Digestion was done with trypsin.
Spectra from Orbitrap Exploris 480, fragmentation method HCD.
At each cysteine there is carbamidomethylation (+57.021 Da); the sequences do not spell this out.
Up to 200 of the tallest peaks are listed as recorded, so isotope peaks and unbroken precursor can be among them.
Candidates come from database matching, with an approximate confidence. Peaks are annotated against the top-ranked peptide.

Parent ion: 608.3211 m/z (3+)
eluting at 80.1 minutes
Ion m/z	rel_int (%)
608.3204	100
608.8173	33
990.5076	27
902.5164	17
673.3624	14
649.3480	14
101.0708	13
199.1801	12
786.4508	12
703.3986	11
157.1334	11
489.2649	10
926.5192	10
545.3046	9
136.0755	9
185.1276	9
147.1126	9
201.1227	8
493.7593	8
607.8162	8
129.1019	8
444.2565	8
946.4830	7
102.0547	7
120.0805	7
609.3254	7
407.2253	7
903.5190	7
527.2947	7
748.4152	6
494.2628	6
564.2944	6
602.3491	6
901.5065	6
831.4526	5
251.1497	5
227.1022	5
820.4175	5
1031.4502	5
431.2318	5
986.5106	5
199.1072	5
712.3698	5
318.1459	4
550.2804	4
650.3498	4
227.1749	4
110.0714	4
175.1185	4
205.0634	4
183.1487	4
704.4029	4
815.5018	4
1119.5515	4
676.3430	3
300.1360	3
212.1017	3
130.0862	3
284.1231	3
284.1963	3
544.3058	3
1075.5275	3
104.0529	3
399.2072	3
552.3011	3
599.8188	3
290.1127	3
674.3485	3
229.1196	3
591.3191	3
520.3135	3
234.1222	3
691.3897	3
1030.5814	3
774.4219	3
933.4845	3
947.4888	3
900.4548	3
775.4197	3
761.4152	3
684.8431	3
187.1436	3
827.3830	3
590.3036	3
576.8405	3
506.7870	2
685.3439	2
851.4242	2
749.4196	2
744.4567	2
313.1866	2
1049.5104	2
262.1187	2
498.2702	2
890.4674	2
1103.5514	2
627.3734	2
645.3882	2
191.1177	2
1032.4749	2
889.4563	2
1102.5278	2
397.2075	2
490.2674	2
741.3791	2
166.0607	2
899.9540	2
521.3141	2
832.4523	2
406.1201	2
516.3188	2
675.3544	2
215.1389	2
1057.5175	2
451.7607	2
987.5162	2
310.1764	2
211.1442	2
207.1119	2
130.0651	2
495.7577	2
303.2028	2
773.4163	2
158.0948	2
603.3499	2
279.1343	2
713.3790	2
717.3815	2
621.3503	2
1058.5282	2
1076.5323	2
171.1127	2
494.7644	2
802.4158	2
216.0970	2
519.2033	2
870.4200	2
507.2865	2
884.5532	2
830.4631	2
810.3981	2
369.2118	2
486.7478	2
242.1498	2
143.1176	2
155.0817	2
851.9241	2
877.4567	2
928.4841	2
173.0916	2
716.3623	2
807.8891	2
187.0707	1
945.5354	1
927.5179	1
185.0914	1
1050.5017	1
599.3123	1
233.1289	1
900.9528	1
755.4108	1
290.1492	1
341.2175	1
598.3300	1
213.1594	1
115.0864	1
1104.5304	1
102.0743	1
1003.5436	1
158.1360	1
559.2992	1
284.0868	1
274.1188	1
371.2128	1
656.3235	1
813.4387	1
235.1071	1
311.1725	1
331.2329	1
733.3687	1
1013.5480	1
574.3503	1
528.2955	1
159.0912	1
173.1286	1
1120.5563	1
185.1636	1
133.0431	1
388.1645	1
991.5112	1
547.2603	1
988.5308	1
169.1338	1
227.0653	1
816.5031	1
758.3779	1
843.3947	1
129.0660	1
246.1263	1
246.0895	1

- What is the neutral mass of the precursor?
  1821.941 Da, calculated as (m/z − 1.00728) × 3.

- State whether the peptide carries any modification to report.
  No, none to report.

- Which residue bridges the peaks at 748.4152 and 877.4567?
  Delta = 129.0415; match: glutamate (E) (residue mass 129.0426).

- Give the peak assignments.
  parent^3	608.3204
b6	649.3480
y7	703.3986
y5	489.2649
y1	147.1126
y1-H2O	129.1019
y10	946.4830
Imm-E	102.0547
y9-H2O^2	407.2253
b7	748.4152
y6	602.3491
y9	831.4526
b2	251.1497
b5	550.2804
b6 M+1	650.3498
Imm-H	110.0714
y7 M+1	704.4029
int PMA	300.1360
y1-NH3	130.0862
y11	1075.5275
Imm-M	104.0529
int PMAV	399.2072
y10 M+1	947.4888
b7 M+1	749.4196
b10	1049.5104
int PMAVV	498.2702
b11-H2O	1102.5278
y5 M+1	490.2674
y9 M+1	832.4523
y11-H2O	1057.5175
y3	303.2028
y6 M+1	603.3499
a6	621.3503
y11-H2O M+1	1058.5282
y11 M+1	1076.5323
b8	877.4567
y9-H2O	813.4387

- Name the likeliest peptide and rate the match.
  IHPMAVVEDGATIGEGVK
Chance of being right: 90%
Likely also present: LLGM(ox)IQTPATR/2 at m/z 608.84, with y1 175.1185, b2 227.1749, b3 284.1963, b4 431.2318, y4 444.2565, y5 545.3046, y6 673.3624, b7 773.4163, y7 786.4508, y8 933.4845, y9 990.5076